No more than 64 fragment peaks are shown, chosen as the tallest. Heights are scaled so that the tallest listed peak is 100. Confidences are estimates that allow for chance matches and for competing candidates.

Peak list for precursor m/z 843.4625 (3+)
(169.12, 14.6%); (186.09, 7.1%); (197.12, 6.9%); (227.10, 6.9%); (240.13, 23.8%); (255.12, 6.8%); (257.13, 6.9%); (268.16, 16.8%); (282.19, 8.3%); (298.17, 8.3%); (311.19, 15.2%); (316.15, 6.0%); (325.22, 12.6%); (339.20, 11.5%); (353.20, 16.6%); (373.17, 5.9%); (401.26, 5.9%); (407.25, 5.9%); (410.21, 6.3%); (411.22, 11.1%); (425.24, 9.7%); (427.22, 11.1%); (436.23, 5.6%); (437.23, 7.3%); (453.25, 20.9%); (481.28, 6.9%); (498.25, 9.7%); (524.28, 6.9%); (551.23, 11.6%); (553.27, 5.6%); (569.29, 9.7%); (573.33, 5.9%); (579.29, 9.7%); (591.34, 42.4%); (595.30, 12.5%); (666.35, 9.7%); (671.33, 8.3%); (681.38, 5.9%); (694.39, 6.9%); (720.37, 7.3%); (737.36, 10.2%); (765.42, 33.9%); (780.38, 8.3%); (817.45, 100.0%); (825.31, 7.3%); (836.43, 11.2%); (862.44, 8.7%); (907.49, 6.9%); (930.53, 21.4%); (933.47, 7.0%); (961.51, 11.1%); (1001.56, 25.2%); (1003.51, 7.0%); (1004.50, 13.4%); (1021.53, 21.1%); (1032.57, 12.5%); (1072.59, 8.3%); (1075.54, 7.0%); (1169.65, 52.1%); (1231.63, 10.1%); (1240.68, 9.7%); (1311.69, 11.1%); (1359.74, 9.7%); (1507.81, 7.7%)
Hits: {"ANAPVPTEVAAPVAAPAALPEPSLFK": 0.90}
Modified residues: none
Calculated monoisotopic mass: 2527.3686 Da
Explained intensity: 51%
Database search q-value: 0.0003
Neutral mass: 2527.366 Da
Stretches of unproven order: A1-N2, A3-V5, P6-E8, V9-A11, P12-A14, P20-E21, P22-K26
Annotated peaks:
(169.12, 14.6%) (unassigned); (186.09, 7.1%) (b2); (197.12, 6.9%) (unassigned); (227.10, 6.9%) (internal PE); (240.13, 23.8%) (unassigned); (255.12, 6.8%) (unassigned); (257.13, 6.9%) (unassigned); (268.16, 16.8%) (internal APV); (282.19, 8.3%) (unassigned); (298.17, 8.3%) (unassigned); (311.19, 15.2%) (unassigned); (316.15, 6.0%) (unassigned); (325.22, 12.6%) (unassigned); (339.20, 11.5%) (unassigned); (353.20, 16.6%) (unassigned); (373.17, 5.9%) (unassigned); (401.26, 5.9%) (unassigned); (407.25, 5.9%) (unassigned); (410.21, 6.3%) (unassigned); (411.22, 11.1%) (internal ALPE); (425.24, 9.7%) (unassigned); (427.22, 11.1%) (internal VPTE); (436.23, 5.6%) (unassigned); (437.23, 7.3%) (unassigned); (453.25, 20.9%) (b5); (481.28, 6.9%) (unassigned); (498.25, 9.7%) (unassigned); (524.28, 6.9%) (unassigned); (551.23, 11.6%) (unassigned); (553.27, 5.6%) (unassigned); (569.29, 9.7%) (internal PTEVAA); (573.33, 5.9%) (y5-H2O); (579.29, 9.7%) (unassigned); (591.34, 42.4%) (y5); (595.30, 12.5%) (unassigned); (666.35, 9.7%) (unassigned); (671.33, 8.3%) (unassigned); (681.38, 5.9%) (unassigned); (694.39, 6.9%) (unassigned); (720.37, 7.3%) (unassigned); (737.36, 10.2%) (unassigned); (765.42, 33.9%) (unassigned); (780.38, 8.3%) (b8); (817.45, 100.0%) (y7); (825.31, 7.3%) (unassigned); (836.43, 11.2%) (unassigned); (862.44, 8.7%) (b9-NH3); (907.49, 6.9%) (unassigned); (930.53, 21.4%) (y8); (933.47, 7.0%) (b10-NH3); (961.51, 11.1%) (unassigned); (1001.56, 25.2%) (y9); (1003.51, 7.0%) (b11-H2O); (1004.50, 13.4%) (b11-NH3); (1021.53, 21.1%) (b11); (1032.57, 12.5%) (unassigned); (1072.59, 8.3%) (y10); (1075.54, 7.0%) (unassigned); (1169.65, 52.1%) (y11); (1231.63, 10.1%) (unassigned); (1240.68, 9.7%) (y12); (1311.69, 11.1%) (unassigned); (1359.74, 9.7%) (b15); (1507.81, 7.7%) (y15)

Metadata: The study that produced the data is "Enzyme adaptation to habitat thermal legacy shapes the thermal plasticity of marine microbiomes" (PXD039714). The sample: organism: marine sediment microbial community; material: marine sediment proteome. Proteolysis was carried out with trypsin. MS/MS acquired on TripleTOF 5600.